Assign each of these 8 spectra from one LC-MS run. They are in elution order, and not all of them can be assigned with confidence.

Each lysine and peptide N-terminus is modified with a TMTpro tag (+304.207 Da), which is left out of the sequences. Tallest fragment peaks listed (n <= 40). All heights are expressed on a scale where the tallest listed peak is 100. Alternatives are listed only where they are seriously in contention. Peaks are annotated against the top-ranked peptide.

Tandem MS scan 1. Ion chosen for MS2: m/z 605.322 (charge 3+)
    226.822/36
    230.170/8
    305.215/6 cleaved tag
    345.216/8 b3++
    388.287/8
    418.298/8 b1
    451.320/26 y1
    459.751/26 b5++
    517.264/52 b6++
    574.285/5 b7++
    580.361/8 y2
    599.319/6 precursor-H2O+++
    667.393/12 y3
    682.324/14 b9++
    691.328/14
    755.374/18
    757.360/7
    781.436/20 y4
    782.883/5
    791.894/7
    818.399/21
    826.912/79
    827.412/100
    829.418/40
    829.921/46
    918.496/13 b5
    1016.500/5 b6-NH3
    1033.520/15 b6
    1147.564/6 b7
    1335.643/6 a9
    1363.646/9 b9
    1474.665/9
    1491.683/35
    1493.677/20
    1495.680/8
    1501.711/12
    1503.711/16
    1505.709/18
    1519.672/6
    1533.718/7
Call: LRDNDDNSEK, probability 99%
Elemental formula: C62[13C]14H126N18[15N]4O28
From protein: Ribonuclease R (vacB, Q6MQN7)

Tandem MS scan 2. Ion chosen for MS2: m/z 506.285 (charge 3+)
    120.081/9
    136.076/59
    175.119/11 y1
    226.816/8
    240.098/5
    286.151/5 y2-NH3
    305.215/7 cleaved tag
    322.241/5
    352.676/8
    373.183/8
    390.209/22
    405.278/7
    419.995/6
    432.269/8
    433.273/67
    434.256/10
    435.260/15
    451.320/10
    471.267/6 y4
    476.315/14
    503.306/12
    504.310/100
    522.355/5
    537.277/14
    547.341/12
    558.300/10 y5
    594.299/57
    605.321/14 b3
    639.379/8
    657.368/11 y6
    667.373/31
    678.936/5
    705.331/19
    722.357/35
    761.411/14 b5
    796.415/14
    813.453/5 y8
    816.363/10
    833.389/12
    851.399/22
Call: NGEVGVVSPAQR, probability 90%
Elemental formula: C58[13C]7H110N18[15N]2O21
From protein: FecR protein domain-containing protein (Bd2405, Q6MKI5)
Another precursor seems to contribute: QAYEQGFSQR, charge 3, m/z 506.59; its peaks: y3 (390.209), b2 (504.310), y4 (537.277), y5 (594.299), b3 (667.373), y6 (722.357), b4 (796.415), y7 (851.399)

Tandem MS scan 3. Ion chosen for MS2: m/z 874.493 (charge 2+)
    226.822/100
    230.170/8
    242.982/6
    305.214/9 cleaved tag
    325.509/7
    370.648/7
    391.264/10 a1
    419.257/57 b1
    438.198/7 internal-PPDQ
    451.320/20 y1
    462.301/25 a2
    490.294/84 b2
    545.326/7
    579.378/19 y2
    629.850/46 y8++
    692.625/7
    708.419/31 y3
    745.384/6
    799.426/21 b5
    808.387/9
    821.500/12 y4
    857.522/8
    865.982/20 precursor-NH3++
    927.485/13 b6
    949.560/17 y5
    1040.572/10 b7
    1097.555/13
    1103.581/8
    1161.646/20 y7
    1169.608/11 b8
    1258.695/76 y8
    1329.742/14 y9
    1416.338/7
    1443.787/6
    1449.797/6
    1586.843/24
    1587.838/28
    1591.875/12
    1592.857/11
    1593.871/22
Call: NAPPDQIEQK, probability 99%
Elemental formula: C64[13C]14H128N16[15N]4O24
From protein: ABC transporter ATP-binding protein (ssuB, Q6MJM5)

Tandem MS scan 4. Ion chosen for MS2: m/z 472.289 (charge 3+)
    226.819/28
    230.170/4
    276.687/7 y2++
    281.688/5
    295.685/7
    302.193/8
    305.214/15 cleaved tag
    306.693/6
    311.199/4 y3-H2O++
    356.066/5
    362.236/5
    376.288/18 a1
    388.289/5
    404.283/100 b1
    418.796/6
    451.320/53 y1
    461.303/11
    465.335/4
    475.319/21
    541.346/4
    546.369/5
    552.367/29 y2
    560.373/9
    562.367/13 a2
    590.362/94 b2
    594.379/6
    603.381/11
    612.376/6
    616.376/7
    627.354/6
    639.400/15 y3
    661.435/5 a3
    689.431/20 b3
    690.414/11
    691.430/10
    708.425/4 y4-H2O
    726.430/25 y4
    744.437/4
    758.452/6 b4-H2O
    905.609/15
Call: VWVSSTK, probability 99%
Elemental formula: C53[13C]14H109N11[15N]4O17
From protein: 3-oxoacyl-[acyl-carrier-protein] synthase 2 (fabF, Q6MLJ9)

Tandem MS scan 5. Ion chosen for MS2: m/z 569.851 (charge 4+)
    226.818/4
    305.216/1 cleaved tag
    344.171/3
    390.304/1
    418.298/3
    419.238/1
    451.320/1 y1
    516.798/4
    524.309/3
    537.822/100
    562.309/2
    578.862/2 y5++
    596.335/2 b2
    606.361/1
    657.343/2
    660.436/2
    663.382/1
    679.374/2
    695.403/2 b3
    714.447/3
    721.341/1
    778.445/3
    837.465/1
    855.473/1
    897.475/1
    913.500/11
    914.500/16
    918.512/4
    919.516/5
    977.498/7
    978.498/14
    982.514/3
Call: QYVVNLVSADKK, probability 90%
Elemental formula: C85[13C]21H177N19[15N]6O28
From protein: Putative hemolysins (hylB, Q6ML51)

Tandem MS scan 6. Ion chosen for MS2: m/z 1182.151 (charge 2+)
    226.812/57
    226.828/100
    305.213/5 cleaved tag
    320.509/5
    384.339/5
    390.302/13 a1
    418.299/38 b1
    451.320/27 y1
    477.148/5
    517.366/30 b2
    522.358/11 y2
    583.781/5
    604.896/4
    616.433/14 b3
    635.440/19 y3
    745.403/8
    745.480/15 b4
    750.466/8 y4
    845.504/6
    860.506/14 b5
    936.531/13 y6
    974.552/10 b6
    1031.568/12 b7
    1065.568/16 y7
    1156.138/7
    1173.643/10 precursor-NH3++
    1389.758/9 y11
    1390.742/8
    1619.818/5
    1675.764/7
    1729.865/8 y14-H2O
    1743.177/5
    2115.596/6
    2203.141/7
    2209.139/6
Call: IVVEDNGPGIEGEDLAK, probability 99%
Elemental formula: C91[13C]14H173N21[15N]4O35
From protein: Type 2 DNA topoisomerase 6 subunit B (top6B, Q6MJB6)

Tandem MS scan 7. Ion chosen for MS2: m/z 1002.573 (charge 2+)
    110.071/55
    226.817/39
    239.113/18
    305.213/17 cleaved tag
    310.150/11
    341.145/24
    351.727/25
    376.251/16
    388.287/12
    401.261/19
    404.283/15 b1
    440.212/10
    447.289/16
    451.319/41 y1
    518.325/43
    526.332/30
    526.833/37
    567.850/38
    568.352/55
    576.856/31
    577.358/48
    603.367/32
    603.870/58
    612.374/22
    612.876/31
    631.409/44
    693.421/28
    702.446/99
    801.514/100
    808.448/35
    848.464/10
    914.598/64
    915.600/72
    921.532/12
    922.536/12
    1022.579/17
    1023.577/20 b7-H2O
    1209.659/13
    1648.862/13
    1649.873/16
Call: VFNFGATGIDNIK, probability 60%
Another precursor seems to contribute: AAAIAVIHTAMPAGDVWTIDQNK, charge 3, m/z 1001.22; its peaks: b2 (447.289), b3 (518.325), b4 (631.409), y3 (693.421), b5 (702.446), b6 (801.514), y4 (808.448), b7 (914.598), y5 (921.532), y6 (1022.579)

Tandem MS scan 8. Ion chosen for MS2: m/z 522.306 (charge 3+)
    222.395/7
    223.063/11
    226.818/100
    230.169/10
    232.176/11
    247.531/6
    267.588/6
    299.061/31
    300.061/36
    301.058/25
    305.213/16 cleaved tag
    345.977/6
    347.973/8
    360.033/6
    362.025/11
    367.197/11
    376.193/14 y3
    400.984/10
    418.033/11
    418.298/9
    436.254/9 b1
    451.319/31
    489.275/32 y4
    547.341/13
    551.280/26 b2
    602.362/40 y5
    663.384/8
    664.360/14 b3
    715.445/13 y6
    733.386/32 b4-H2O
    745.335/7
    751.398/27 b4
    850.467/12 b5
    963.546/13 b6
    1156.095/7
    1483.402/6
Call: MDLSVIILSNR, probability 99%
Elemental formula: C62[13C]7H122N16[15N]2O20S
From protein: D-alanyl-D-alanine carboxypeptidease, putative (Bd1951, Q6MLQ6)

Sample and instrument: The sample is from Bdellovibrio bacteriovorus HD100. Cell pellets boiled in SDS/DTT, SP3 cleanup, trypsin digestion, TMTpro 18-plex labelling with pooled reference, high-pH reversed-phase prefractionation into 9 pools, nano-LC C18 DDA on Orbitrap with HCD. Recorded for this sample: strain: HD100 and K-12 MG1655; material: cell pellet; genotype: wild type; medium: Ca/HEPES buffer. Digestion protease: trypsin. What were the spectra measured on? Orbitrap Fusion Lumos.